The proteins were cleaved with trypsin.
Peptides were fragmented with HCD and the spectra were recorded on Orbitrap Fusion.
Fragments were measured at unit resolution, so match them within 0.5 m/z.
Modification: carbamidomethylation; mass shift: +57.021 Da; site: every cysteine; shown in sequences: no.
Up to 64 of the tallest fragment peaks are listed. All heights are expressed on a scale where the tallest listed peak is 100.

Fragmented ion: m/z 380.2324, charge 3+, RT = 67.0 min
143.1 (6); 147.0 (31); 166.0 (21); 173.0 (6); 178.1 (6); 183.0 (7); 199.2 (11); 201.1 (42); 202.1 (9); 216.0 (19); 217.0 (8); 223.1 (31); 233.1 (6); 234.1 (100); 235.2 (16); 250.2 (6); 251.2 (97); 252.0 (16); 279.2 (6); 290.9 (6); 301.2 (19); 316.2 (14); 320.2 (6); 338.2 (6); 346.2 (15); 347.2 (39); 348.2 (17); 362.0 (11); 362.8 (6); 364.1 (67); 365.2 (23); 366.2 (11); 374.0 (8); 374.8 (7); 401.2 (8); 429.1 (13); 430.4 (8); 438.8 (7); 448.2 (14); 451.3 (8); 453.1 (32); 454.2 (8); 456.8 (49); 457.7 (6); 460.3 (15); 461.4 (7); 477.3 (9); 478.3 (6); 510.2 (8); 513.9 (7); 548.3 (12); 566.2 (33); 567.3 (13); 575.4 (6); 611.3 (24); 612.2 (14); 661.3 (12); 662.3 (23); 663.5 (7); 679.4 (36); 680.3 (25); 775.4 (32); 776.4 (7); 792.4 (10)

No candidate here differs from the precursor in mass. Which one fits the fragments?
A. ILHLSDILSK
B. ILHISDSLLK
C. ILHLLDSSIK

Final answer: A, ILHLSDILSK. Matched fragment ions of the b and y series: 14 for A, 10 for B and 9 for C.

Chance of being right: 99%
Annotated peaks:
mz,ion
147.0,y1
234.1,y2
347.2,y3
460.3,y4
662.3,y6
775.4,y7
456.8,y8++
364.1,b3
477.3,b4
679.4,b6
792.4,b7
453.1,b8++
279.2,y5-H2O++
346.2,b3-H2O
661.3,b6-H2O
199.2,a2
365.2,b3 M+1
663.5,y6 M+1
776.4,y7 M+1